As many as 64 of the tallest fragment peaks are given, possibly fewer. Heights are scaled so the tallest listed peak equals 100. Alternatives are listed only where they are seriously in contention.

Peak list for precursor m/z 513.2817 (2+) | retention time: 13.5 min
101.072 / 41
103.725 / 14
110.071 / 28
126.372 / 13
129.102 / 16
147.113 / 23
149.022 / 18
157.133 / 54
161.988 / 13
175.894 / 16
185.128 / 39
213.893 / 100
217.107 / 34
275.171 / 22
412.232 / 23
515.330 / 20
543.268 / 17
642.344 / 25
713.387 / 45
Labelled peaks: y(1) +K at 147.113 | y(3) +GA at 275.171 | y(4) +H at 412.232 | y(5) +M at 543.268 | y(6) +V at 642.344 | y(7) +A at 713.387 | b(2) +LA at 185.128 | y(1)-H2O at 129.102 | a(2) at 157.133 | immonium Q at 101.072 | immonium H at 110.071
Peptide call: LAQAVMHGAK (0.99)
Intensity explained: 59%
Backbone bonds with an ion: 7 of 9
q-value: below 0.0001
From protein: Threonine synthase (thrC, P9WG59)
Location: 125-134
Taxon: Mycobacterium tuberculosis
Residues the ladder does not order: L1-A2, G8-A9

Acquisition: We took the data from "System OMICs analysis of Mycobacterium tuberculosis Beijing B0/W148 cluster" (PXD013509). Sample from Mycobacterium tuberculosis. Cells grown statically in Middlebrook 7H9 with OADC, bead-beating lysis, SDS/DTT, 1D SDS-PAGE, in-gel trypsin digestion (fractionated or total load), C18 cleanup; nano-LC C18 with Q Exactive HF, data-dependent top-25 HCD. The sample: material: cells; medium: Middlebrook 7H9 with OADC; extract: whole-cell lysate, in-gel trypsin digest. The enzyme used for digestion was trypsin.